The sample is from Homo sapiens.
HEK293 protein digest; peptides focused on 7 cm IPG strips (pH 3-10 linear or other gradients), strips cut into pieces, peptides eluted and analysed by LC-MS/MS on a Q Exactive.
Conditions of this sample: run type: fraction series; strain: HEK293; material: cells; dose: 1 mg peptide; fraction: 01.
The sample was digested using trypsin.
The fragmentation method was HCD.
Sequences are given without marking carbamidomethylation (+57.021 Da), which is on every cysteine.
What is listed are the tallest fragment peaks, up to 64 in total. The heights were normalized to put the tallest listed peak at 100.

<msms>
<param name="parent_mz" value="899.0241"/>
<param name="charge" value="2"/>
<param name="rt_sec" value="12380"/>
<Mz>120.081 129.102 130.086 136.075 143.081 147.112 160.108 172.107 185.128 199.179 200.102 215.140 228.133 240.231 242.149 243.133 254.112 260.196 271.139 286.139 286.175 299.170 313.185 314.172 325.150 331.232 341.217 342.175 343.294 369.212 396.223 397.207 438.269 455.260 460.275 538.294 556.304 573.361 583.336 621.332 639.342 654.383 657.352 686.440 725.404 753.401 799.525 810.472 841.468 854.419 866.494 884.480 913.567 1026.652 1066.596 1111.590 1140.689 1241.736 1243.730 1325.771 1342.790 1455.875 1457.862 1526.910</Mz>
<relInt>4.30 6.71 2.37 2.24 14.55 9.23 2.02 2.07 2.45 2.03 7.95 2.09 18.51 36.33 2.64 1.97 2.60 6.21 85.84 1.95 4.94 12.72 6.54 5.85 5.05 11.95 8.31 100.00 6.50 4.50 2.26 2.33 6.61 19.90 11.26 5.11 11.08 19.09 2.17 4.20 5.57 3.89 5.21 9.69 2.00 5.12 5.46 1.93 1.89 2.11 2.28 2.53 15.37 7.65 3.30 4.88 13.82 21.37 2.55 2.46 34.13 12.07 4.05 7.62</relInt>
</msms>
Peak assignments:
- 147.112: y1
- 260.196: y2
- 331.232: y3
- 460.275: y4
- 573.361: y5
- 686.440: y6
- 799.525: y7
- 913.567: y8
- 1026.652: y9
- 1140.689: y10
- 1241.736: y11
- 1342.790: y12
- 1455.875: y13
- 1526.910: y14
- 143.081: b1
- 271.139: b2
- 342.175: b3
- 455.260: b4
- 556.304: b5
- 657.352: b6
- 884.480: b8
- 129.102: y1-H2O
- 130.086: y1-NH3
- 1325.771: y12-NH3
- 254.112: b2-NH3
- 325.150: b3-NH3
- 538.294: b5-H2O
- 639.342: b6-H2O
- 172.107: internal QA-CO
- 185.128: internal AL
- 200.102: internal QA
- 215.140: internal LT
- 228.133: internal NL
- 243.133: internal LE
- 286.175: internal ALT
- 313.185: internal QAL
- 314.172: internal LEA
- 341.217: internal LNL
Leading candidate: (+43.01)-VQALTTNLNLILEALK (confidence 99%)
PTMs: carbamylation on the N-terminus
Precursor error: -4.0 ppm
Backbone bonds with an ion: 15 of 15
Protein match: La-related protein 1B (LARP1B, Q659C4)
Protein's organism: Homo sapiens
Precursor neutral mass: 1796.034 Da